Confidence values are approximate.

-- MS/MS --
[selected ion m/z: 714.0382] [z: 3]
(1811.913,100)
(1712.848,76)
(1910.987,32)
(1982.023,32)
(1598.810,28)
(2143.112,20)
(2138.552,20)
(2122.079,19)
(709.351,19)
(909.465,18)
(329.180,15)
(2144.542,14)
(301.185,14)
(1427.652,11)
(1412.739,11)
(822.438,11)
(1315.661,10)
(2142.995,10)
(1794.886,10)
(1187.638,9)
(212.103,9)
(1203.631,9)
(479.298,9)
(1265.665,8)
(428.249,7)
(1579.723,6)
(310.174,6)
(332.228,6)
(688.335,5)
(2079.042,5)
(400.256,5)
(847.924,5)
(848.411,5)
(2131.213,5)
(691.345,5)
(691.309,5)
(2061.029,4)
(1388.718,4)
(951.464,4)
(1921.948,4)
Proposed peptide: GTAVVNGEFKDLSLDDFKGK
P(correct): 99%
Runners-up: none
Modified residues: none | Molecular formula: C95H150N24O32 | Precursor mass error: +3.7 ppm | Explained intensity: 71% | Bonds covered: 12 of 19 | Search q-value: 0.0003
Peak identities: 332.228: y3, 479.298: y4, 709.351: y6, 822.438: y7, 909.465: y8, 1265.665: y11, 1412.739: y12, 1598.810: y14, 1712.848: y15, 1811.913: y16, 1910.987: y17, 1982.023: y18, 329.180: b4, 428.249: b5, 691.345: y6-H2O, 847.924: y15-H2O(2+), 848.411: y15-NH3(2+), 1794.886: y16-NH3, 212.103: b3-H2O, 301.185: a4, 400.256: a5

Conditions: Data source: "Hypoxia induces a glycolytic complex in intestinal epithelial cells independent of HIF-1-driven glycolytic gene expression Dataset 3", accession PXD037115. Sample origin: Homo sapiens. Conditions of this sample: strain: Caco-2; material: cells. The digestion used trypsin. Instrument for these spectra: Q Exactive. The peak lists were processed by MaxQuant, which moves fragments of known charge to their 1+ m/z.